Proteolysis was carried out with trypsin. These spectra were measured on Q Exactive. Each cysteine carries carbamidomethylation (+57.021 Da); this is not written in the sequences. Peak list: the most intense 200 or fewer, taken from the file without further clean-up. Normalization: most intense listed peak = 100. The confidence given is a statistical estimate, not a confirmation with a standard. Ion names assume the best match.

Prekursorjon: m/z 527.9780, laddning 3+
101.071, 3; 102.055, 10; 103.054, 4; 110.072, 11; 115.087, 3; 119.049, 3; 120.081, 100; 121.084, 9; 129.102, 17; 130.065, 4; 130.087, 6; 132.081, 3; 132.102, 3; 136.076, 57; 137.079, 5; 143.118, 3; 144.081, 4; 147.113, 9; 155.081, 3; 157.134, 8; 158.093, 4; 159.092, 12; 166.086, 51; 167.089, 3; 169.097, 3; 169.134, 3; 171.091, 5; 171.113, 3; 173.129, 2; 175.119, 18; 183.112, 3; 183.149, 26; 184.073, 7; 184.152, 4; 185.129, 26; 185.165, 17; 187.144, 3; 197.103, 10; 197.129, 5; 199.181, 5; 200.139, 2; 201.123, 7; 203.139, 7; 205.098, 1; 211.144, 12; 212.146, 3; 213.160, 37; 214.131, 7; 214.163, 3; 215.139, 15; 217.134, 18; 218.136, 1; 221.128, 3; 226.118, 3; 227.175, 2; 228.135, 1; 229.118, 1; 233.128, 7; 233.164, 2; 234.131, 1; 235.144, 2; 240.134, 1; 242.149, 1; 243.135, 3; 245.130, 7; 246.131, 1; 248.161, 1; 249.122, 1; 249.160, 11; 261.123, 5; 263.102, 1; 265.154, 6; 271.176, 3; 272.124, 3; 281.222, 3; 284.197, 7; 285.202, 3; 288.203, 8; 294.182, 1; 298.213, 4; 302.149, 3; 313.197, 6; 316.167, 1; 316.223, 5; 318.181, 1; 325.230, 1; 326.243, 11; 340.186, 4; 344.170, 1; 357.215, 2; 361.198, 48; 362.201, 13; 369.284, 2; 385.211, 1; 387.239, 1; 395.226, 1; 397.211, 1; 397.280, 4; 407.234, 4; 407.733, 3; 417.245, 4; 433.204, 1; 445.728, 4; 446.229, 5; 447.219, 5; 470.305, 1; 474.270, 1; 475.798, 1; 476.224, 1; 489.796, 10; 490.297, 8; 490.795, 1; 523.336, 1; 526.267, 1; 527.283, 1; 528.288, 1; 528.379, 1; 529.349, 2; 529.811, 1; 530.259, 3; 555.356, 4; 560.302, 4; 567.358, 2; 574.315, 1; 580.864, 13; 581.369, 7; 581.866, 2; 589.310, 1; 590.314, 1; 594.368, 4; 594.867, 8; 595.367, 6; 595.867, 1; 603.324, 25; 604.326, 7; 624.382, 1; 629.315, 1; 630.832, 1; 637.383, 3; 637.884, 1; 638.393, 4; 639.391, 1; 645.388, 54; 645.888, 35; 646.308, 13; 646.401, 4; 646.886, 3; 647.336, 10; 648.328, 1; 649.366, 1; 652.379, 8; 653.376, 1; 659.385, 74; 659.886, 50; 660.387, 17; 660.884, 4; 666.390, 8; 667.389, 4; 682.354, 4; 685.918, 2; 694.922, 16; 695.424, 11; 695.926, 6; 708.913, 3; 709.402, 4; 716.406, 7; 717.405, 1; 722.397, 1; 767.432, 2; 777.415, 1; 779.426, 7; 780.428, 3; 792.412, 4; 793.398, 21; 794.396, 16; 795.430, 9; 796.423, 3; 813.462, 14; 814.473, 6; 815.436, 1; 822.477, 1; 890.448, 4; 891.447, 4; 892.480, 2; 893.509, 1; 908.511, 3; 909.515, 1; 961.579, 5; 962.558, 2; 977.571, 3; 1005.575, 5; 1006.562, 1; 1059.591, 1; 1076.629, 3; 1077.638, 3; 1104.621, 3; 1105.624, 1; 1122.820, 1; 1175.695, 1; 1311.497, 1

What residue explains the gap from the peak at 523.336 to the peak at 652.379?
A residue mass of 129.043, that of glutamate (E), matches the observed gap of 129.043.

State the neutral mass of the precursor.
Using (m/z − 1.00728) × 3, the mass is 1580.912 Da.

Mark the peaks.
166.086 y(1), 265.154 y(2), 1059.591 y(9), 214.131 b(2), 313.197 b(3), 523.336 b(5), 652.379 b(6), 709.402 b(7), 822.477 b(8), 489.796 b(9)++, 594.867 b(11)++, 659.385 b(12)++, 708.913 b(13)++, 197.103 b(2)-NH3, 318.181 b(6)-NH3++, 529.811 b(10)-NH3++, 624.382 a(6), 340.186 int. PLE, 397.211 int. PLEG, 666.390 int. PLEGIR, 102.055 imm. E, 120.081 imm. F, 121.084 imm. F isotope, 167.089 y(1) isotope, 490.297 b(9)++ isotope, 490.795 b(9)++ 2nd isotope, 595.367 b(11)++ isotope, 595.867 b(11)++ 2nd isotope, 659.886 b(12)++ isotope, 660.387 b(12)++ 2nd isotope, 660.884 b(12)++ 3rd isotope, 667.389 int. PLEGIR isotope

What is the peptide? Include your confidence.
  GRVPLEGIRPIEVF (prob. 0.99)